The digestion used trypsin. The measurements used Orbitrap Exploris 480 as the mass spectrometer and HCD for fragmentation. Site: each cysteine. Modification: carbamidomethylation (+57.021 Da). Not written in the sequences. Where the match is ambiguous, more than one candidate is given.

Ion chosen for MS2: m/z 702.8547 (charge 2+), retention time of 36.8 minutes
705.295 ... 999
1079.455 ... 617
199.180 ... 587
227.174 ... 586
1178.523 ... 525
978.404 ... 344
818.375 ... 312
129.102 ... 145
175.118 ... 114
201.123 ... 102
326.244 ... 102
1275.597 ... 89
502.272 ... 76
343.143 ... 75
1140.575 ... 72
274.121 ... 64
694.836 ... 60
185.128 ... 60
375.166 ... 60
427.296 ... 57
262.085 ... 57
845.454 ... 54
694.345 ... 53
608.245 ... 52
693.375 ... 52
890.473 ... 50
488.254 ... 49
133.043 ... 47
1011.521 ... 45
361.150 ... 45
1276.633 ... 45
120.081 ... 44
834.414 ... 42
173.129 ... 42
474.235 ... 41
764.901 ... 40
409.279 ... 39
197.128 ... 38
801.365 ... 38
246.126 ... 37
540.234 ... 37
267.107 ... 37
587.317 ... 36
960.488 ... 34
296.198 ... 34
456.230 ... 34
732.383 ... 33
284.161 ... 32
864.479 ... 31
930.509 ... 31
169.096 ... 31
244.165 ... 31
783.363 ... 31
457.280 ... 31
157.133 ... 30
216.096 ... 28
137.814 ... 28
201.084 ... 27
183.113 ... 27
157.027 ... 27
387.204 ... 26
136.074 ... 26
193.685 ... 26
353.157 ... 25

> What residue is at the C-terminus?
Arginine, i.e. R.

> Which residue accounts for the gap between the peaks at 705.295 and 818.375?
The gap is 113.080, which matches leucine or isoleucine (L/I), residue mass 113.084.

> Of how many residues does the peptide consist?
Length: 12 residues.

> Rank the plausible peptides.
{"LIVTCLPSCGER": "99%"}

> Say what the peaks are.
y(6) 705.295
y(9) 1079.455
a(2) 199.180
b(2) 227.174
y(10) 1178.523
y(8) 978.404
y(7) 818.375
y(1) 175.118
internal-VT 201.123
b(3) 326.244
internal-VTC-H2O 343.143
internal-CL 274.121
internal-TCL 375.166
b(4) 427.296
internal-TC 262.085
precursor-NH3++ 694.345
y(5) 608.245
imm(C(cam)) 133.043
internal-VTC 361.150
internal-VT-CO 173.129
internal-IVTC 474.235
b(4)-H2O 409.279
y(7)-NH3 801.365
internal-CL-CO 246.126
y(9)++ 540.234
b(5) 587.317
internal-VT-H2O 183.113
y(6)++ 353.157

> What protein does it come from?
Cysteine synthase 1 (cysl-1, Q93244), residues 292 to 303.

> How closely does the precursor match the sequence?
From the calculated m/z, 702.8523, an error of +3.4 ppm follows.

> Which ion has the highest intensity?
Ion y(6) is the peak at m/z 705.295: the last 6 residues (PSCGER), charge 1+.

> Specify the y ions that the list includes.
y1, y5, y6, y7, y8, y9 and y10.